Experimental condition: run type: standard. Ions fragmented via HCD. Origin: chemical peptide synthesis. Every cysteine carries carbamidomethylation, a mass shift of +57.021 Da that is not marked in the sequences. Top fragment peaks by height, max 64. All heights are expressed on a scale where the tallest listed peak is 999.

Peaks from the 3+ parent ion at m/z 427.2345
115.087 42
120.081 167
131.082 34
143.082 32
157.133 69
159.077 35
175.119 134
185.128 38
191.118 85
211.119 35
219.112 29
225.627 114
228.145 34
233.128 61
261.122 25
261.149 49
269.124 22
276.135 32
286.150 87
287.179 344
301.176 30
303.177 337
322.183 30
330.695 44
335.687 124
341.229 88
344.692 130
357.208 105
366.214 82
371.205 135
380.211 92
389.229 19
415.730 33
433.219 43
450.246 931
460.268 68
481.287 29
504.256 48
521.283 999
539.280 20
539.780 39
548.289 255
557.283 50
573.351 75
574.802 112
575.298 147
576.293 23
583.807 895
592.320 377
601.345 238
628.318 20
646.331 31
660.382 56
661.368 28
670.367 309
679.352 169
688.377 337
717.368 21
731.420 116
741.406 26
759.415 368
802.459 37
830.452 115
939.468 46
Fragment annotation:
mz,ion
175.119,y1 +R
303.177,y2 +Q
450.246,y3 +F
225.627,y3++
521.283,y4 +A
592.320,y5 +A
679.352,y6 +S
939.468,y8 +PY
548.289,y9++ +R
583.807,y10++ +A
185.128,b2 +LA
341.229,b3 +R
601.345,b5 +PY
301.176,b5++
688.377,b6 +S
344.692,b6++
759.415,b7 +A
380.211,b7++
830.452,b8 +A
415.730,b8++
286.150,y2-NH3
433.219,y3-NH3
504.256,y4-NH3
575.298,y5-NH3
539.280,y9-H2O++
539.780,y9-NH3++
574.802,y10-H2O++
670.367,b6-H2O
335.687,b6-H2O++
741.406,b7-H2O
371.205,b7-H2O++
157.133,a2
573.351,a5
660.382,a6
731.420,a7
802.459,a8
115.087,internal-AA-CO
131.082,internal-SA-CO
143.082,internal-AA
159.077,internal-SA
191.118,internal-AF-CO
219.112,internal-AF
228.145,internal-AR
233.128,internal-PY-CO
261.122,internal-PY
276.135,internal-FQ
120.081,immonium F
Plausible peptides:
* LARPYSAAFQR, 99%
Modifications: none; Formula: C58H90N18O15; Error: -1.3 ppm; Neutral mass: 1278.682 Da